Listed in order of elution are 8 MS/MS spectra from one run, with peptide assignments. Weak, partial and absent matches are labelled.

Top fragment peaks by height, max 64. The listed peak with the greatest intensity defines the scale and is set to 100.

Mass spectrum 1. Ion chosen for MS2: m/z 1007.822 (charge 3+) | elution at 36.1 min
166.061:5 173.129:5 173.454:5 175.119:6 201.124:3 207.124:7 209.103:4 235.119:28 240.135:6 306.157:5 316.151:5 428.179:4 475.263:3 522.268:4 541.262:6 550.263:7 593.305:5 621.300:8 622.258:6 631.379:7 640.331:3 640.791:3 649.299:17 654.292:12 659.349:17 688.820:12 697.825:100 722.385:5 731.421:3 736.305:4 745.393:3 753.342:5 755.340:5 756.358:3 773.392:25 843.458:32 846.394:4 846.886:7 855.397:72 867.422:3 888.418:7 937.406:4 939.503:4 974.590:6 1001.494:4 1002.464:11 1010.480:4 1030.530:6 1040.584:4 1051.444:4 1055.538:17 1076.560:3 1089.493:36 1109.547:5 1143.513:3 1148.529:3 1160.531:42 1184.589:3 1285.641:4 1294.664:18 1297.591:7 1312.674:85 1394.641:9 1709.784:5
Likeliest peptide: RDTLVIGN[+0.9840]GADAKSLDPHASNDNPSSNVR
Chance of being right: 0.60
Not ruled out: none found
Neutral mass: 3020.444 Da
Fragment assignments:
173.129: internal SL-CO
175.119: y1
201.124: internal SL
207.124: internal PH-CO
209.103: internal HA
235.119: internal PH
306.157: internal PHA
316.151: internal SLD
475.263: y4
622.258: internal PHASND
640.791: y12-NH3²⁺
649.299: y12²⁺
659.349: y6
688.820: y13-H2O²⁺
697.825: y13²⁺
755.340: y14²⁺
756.358: y7-NH3
773.392: y7
846.394: y16-H2O²⁺
846.886: y16-NH3²⁺
855.397: y16²⁺
888.418: y8
1002.464: y9
1089.493: y10
1143.513: y11-NH3
1160.531: y11
1184.589: b12
1297.591: y12
1394.641: y13
1709.784: y16

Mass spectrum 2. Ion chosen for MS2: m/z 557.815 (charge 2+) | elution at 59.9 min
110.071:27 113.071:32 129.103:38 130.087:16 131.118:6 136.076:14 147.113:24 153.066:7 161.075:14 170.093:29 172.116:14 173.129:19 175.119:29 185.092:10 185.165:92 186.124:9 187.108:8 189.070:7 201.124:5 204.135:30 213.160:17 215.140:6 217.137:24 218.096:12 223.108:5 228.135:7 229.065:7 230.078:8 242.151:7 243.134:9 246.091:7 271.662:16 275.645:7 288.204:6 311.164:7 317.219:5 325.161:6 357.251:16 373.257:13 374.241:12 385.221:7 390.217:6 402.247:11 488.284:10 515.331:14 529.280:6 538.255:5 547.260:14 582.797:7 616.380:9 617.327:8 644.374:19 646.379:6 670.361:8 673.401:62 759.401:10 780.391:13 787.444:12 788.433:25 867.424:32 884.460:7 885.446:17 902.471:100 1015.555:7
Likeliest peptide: VINN[+0.9840]GTINLR
Chance of being right: 0.90
Not ruled out: VIN[+0.9840]NGTINLR [0.10]
The doubt is over which residue is modified.
Mods: deamidation on N4 | Elemental formula: C47H83N15O16 | Matched intensity: 39% | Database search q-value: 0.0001 | Organism: Fusobacterium nucleatum | Neutral mass: 1113.615 Da | Stretches of unproven order: none
Fragment assignments, taking the likeliest candidate:
175.119: y1
185.165: a2
213.160: b2
288.204: y2
385.221: y3-NH3
402.247: y3
515.331: y4
616.380: y5
673.401: y6
788.433: y7
884.460: y8-H2O
885.446: y8-NH3
902.471: y8
1015.555: y9

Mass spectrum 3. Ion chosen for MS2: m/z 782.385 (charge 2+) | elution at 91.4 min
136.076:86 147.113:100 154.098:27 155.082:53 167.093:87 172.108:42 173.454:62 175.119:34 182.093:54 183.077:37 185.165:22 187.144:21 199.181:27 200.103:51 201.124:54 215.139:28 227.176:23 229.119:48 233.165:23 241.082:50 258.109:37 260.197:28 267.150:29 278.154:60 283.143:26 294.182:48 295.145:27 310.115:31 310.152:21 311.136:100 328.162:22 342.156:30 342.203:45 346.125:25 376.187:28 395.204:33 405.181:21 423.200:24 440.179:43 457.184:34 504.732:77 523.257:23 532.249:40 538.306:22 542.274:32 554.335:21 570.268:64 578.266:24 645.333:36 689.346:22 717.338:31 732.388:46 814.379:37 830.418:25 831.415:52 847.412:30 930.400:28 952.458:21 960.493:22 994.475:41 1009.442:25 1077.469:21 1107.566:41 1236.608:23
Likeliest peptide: QAQEFIDH[+57.0215]FIMK
Chance of being right: 0.75
Not ruled out: none found
Neutral mass: 1562.755 Da
Fragment assignments:
147.113: y1
172.108: a2
182.093: b2-H2O
183.077: b2-NH3
200.103: b2
278.154: y2
310.152: b3-H2O
311.136: b3-NH3
328.162: b3
376.187: internal FID
423.200: internal IDH[+57.0215]
440.179: b4-NH3
457.184: internal DH[+57.0215]F
504.732: b8-H2O²⁺
538.306: y4
570.268: internal FIDH[+57.0215]
578.266: b9-H2O²⁺
732.388: y5
814.379: b7-H2O
847.412: y6
960.493: y7
1009.442: b8-NH3
1107.566: y8
1236.608: y9

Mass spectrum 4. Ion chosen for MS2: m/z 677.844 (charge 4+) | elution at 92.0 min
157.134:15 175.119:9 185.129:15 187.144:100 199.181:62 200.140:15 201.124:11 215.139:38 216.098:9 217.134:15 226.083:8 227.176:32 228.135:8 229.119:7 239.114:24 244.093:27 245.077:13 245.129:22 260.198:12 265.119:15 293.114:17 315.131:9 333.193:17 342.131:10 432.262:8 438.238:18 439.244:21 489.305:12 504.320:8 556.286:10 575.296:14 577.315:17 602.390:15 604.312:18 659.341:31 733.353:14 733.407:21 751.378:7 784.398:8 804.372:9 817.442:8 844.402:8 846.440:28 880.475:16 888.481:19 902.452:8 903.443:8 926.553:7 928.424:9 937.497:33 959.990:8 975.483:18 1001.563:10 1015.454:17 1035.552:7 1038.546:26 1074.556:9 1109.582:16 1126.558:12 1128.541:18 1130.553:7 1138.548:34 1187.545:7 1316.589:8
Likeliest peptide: ILMVRPVSFAFNEETAVNN[+0.9840]HYQK
Chance of being right: 0.45
Not ruled out: ILMVRPVSFAFNEETAVN[+0.9840]NHYQK [0.30]
The doubt is over which residue is modified.
Neutral mass: 2707.347 Da
Fragment assignments, taking the likeliest candidate:
199.181: a2
227.176: b2
438.238: y3
575.296: y4
751.378: y19³⁺
784.398: y20³⁺
804.372: y6
817.442: b14²⁺
903.443: y7
1126.558: y19²⁺
1187.545: y10-NH3
1316.589: y11-NH3

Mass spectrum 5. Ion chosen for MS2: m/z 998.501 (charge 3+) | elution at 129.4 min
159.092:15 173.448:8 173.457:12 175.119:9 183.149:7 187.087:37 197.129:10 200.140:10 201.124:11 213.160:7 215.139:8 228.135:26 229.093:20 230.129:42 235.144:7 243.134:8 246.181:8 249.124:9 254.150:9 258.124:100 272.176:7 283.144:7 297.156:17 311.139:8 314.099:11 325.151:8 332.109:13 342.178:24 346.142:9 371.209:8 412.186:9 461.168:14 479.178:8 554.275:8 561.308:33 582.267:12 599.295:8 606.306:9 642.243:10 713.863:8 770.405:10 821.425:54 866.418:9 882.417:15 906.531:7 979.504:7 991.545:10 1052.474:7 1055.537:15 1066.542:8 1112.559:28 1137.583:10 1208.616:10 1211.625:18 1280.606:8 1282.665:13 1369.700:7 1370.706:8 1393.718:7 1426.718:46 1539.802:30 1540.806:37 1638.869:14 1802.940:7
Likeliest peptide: AWINNINDTFYVLGSAVGPHPYPSMVK via the M+3 peak
Chance of being right: 0.70
Not ruled out: AWINNIN[+0.9840]DTFYVLGSAVGPHPYPSMVK via the M+2 peak [0.25]
Either deamidation, or the instrument picked a heavier isotope.
Organism: Fusobacterium nucleatum | Neutral mass: 2992.481 Da (M+3 peak)
Fragment assignments, taking the likeliest candidate:
159.092: imm W
200.140: internal IN-CO
213.160: internal VL
228.135: internal IN
229.093: internal NN
230.129: a2
246.181: y2
249.124: internal TF
254.150: internal VGP
258.124: b2
283.144: internal FY-CO
311.139: internal FY
342.178: internal INN
371.209: b3
412.186: internal TFY
561.308: y5
582.267: b5-NH3
599.295: b5
713.863: y14²⁺
770.405: y15²⁺
821.425: y7
1055.537: y9
1112.559: y10
1211.625: y11
1282.665: y12
1369.700: y13
1370.706: y13 iso1
1426.718: y14
1539.802: y15
1540.806: y15 iso1
1638.869: y16

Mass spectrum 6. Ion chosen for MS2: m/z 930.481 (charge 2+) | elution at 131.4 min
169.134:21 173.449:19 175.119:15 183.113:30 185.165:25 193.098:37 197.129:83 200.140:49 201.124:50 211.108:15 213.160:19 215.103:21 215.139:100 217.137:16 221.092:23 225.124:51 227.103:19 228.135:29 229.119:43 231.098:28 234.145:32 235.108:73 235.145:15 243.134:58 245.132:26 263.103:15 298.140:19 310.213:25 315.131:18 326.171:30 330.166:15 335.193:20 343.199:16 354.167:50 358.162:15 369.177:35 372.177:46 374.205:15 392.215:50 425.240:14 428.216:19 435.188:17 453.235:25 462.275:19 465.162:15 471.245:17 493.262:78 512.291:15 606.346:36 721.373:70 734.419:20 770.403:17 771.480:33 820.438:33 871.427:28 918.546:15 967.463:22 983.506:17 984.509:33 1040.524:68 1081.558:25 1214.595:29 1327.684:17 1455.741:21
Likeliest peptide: DFQN[+0.9840]GIYTFPVIMALK via the M+2 peak
Chance of being right: 0.45
Not ruled out: none found
Neutral mass: 1858.947 Da (M+2 peak)
Fragment assignments:
235.108: a2
263.103: b2
462.275: y4
771.480: y7
918.546: y8

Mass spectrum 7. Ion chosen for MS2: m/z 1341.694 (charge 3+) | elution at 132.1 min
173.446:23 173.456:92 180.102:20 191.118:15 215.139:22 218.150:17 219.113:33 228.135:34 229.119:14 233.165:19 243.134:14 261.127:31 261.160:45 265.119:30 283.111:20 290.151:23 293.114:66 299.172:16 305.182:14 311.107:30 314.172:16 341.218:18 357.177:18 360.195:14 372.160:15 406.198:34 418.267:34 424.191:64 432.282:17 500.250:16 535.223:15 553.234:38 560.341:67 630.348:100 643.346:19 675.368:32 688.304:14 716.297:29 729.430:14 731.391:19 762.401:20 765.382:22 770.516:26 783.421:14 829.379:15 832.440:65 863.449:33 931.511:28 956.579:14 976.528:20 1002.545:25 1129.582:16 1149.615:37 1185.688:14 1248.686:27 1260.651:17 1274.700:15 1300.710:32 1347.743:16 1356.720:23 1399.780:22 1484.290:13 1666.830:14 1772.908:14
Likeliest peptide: YEIM[+15.9949]YIINPTVLEEGREELVNQVNALLTSN[+0.9840]GATIAK
Chance of being right: 0.90
Not ruled out: none found
Mods: oxidation on M4 and deamidation on N30 | Elemental formula: C177H288N44O60S | Matched intensity: 35% | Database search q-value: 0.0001 | Organism: Fusobacterium nucleatum | Neutral mass: 4022.060 Da | Stretches of unproven order: Y1-E2, I7-N8, P9-V23, N24-L26, G31-A32, T33-I34, A35-K36
Fragment assignments:
218.150: y2
265.119: a2
293.114: b2
299.172: internal NAL
341.218: internal IIN
406.198: b3
424.191: internal IM[+15.9949]Y
432.282: y4
535.223: b4-H2O
553.234: b4
560.341: y6
675.368: y7
688.304: a5
716.297: b5
762.401: y8
765.382: b6-CH4SO
829.379: b6
863.449: y9
976.528: y10
1274.700: y13
1484.290: y28²⁺

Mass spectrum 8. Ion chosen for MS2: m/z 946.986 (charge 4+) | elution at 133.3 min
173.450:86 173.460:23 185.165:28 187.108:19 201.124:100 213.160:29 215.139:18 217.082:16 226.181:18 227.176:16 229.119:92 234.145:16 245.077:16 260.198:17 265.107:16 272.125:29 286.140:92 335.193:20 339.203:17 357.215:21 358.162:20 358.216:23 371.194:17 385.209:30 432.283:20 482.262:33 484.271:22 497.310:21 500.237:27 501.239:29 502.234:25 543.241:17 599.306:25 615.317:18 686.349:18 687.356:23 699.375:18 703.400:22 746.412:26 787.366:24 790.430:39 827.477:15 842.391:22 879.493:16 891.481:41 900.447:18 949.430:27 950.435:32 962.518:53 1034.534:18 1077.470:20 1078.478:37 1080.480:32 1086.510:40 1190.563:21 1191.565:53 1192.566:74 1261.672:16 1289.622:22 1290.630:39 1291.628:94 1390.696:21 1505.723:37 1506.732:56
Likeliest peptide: DLFGSILVFGDC[+57.0215]SVIPFPTSEQLADIATSAAETAIK via the M+1 peak
Chance of being right: 0.90
Not ruled out: none found
Mods: carbamidomethylation on C12 | Elemental formula: C170H267N39O56S | Matched intensity: 33% | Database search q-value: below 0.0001 | Organism: Fusobacterium nucleatum | Neutral mass: 3783.915 Da (M+1 peak) | Stretches of unproven order: D1-L2, F3-L7, V8-L23, A24-I26, A30-E32, T33-A34, I35-K36
Fragment assignments:
201.124: a2
229.119: b2
260.198: y2
272.125: internal AAE
286.140: internal PTS
358.216: internal IPF
371.194: internal EQL
432.283: y4
502.234: b5-H2O
543.241: internal PTSEQ
615.317: b6-H2O
703.400: y7
746.412: b7
790.430: y8
891.481: y9
962.518: y10
1261.672: y13

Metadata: Species sampled: Fusobacterium nucleatum subsp. nucleatum ATCC 23726. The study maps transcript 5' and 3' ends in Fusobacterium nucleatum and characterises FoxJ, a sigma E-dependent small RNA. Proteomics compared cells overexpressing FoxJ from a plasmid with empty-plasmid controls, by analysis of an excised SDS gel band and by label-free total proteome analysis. Sample conditions: strain: ATCC 23726; material: cells; genome: NZ_CP028109.1. Cleaved with trypsin. Instrument: Orbitrap Fusion, HCD.